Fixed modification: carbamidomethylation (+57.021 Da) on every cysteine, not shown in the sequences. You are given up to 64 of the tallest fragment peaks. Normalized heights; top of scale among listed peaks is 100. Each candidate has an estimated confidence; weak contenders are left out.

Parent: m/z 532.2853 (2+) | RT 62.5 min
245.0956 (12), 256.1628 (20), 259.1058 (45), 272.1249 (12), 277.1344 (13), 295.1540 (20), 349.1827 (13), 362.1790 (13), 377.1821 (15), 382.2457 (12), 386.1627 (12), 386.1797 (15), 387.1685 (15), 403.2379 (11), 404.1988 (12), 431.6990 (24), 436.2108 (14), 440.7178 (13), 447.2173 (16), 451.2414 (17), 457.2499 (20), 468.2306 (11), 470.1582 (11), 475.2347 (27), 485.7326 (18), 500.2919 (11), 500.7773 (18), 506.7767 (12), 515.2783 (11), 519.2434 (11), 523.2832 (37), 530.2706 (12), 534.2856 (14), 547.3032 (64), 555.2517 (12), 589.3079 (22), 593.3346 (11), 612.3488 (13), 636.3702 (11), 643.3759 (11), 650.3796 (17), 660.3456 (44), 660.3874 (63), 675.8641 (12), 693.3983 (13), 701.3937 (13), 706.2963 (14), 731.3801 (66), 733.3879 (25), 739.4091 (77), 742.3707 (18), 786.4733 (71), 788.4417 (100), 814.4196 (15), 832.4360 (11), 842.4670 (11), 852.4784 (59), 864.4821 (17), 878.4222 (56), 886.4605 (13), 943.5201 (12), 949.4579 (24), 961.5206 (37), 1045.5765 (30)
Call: QFQILQMR (prob. 0.85)
Chemical formula: C47H78N14O12S
Monoisotopic mass: 1062.5644 Da
Precursor error: -7.9 ppm
Intensity explained: 25%
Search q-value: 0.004
Protein match: DUF4294 domain-containing protein (SAMN05444388_1212, A0A1M5VXC2)
Position in protein: 64-71
Precursor neutral mass: 1062.556 Da
Order not fixed by the main ion series: Q1-F2, L5-R8
Matched peaks: 788.4417: y6, 547.3032: y4, 660.3874: y5, 259.1058: b2-NH3, 523.2832: precursor-H2O 2+, 386.1797: b3-H2O, 387.1685: b3-NH3, 612.3488: b5-H2O, 404.1988: b3, 530.2706: y4-NH3

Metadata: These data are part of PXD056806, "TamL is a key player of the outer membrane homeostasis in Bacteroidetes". The sample was obtained from Flavobacterium johnsoniae. Sample details: medium: CYE medium. Enzyme: trypsin. Instrument of acquisition: timsTOF Pro.